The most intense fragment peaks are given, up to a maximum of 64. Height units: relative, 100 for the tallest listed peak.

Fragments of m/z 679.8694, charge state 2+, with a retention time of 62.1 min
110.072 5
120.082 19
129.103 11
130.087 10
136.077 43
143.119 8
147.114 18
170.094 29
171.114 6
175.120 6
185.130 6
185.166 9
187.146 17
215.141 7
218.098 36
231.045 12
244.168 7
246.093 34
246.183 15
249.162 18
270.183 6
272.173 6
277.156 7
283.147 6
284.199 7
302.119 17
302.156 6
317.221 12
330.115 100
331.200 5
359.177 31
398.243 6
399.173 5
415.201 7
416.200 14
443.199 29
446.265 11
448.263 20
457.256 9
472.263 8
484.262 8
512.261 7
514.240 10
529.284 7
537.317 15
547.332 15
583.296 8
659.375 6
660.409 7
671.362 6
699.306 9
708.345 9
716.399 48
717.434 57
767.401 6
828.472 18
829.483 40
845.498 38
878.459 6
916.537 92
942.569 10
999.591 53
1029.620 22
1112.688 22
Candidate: NMLGLLGNVAEVK via the M+1 peak
Assignment confidence: very likely
Runners-up: none found
PTMs: none
Molecular formula: C59H104N16O18S
Matched intensity: 33%
Order taken from the database: N1-M2, N8-V9, A10-E11
What each peak is: 147.114 -> y1; 246.183 -> y2; 446.265 -> y4; 659.375 -> y6; 716.399 -> y7; 829.483 -> y8; 942.569 -> y9; 999.591 -> y10; 246.093 -> b2; 359.177 -> b3; 416.200 -> b4; 529.284 -> b5; 129.103 -> y1-H2O; 130.087 -> y1-NH3; 399.173 -> b4-NH3; 512.261 -> b5-NH3; 218.098 -> a2; 284.199 -> int. LGL; 302.156 -> int. MLG; 398.243 -> int. LLGN

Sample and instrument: The sample originates from Homo sapiens. For digestion, trypsin was used. Fragmentation was done with HCD.